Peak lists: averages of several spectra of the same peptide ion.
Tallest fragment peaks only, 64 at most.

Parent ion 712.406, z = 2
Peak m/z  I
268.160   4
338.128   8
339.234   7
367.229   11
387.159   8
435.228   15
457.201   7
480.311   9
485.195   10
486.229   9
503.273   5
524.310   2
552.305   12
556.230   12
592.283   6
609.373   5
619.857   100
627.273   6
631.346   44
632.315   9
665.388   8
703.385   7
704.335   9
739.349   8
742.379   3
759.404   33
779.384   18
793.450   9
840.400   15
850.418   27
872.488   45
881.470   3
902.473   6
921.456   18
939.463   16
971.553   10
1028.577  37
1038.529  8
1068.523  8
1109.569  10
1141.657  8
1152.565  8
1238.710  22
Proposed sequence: GQPLGVIQPVPYR
Conf.: very strong
Modifications: none
Monoisotopic mass: 1422.7983 Da
Residues whose order the peaks leave open: G1-Q2, P9-V10, P11-R13
Peak annotations:
- 619.857: y11(2+)
- 872.488: y7
- 631.346: y5
- 1028.577: y9
- 759.404: y6
- 1238.710: y11
- 435.228: y3
- 552.305: b6
- 367.229: PLGV internal
- 971.553: y8
- 480.311: PLGVI internal
- 793.450: b8
- 665.388: b7
- 1141.657: y10
- 703.385: precursor-18(2+)
- 268.160: PLG internal
- 742.379: y6-17
- 524.310: a6

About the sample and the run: This sample is of Zea mays origin. Fragmentation mode: CID.